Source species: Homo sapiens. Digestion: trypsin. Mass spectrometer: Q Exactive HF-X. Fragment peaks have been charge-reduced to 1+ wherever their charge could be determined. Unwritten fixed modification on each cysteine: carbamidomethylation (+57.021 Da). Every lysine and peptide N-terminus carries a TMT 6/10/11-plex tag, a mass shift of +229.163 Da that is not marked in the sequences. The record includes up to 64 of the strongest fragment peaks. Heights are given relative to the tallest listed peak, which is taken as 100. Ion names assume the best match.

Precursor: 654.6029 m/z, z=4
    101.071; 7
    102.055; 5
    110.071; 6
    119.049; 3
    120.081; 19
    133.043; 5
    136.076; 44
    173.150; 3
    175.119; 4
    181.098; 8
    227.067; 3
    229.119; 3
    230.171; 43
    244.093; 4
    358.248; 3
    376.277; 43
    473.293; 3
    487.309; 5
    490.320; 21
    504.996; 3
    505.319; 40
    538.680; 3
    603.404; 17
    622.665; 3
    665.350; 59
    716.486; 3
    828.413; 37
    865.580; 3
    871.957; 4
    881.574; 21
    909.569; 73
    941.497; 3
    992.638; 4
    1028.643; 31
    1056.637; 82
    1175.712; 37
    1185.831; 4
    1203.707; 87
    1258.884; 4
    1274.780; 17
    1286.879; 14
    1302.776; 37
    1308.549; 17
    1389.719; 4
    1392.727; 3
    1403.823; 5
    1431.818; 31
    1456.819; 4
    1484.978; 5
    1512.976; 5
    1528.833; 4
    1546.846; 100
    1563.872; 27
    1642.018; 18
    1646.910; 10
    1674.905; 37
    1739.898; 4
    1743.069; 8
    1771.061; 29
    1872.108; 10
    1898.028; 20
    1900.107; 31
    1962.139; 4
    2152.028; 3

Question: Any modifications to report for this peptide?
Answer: No, nothing to report.

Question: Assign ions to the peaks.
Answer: 376.277 -> y1; 505.319 -> y2; 665.350 -> y3; 828.413 -> y4; 941.497 -> y5; 358.248 -> b2^2+; 909.569 -> b4; 1056.637 -> b5; 1203.707 -> b6; 1302.776 -> b7; 1431.818 -> b8; 1546.846 -> b9; 1674.905 -> b10; 487.309 -> y2-H2O; 1528.833 -> b9-H2O; 881.574 -> a4; 1028.643 -> a5; 1175.712 -> a6; 1274.780 -> a7; 1403.823 -> a8; 1646.910 -> a10; 229.119 -> internal VE; 244.093 -> internal DQ; 101.071 -> Imm-Q; 102.055 -> Imm-E; 110.071 -> Imm-H; 120.081 -> Imm-F; 133.043 -> Imm-C(cam); 136.076 -> Imm-Y; 230.171 -> intact tag

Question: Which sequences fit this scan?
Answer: QKGHFFVEDQIYCEK
Match probability: 0.99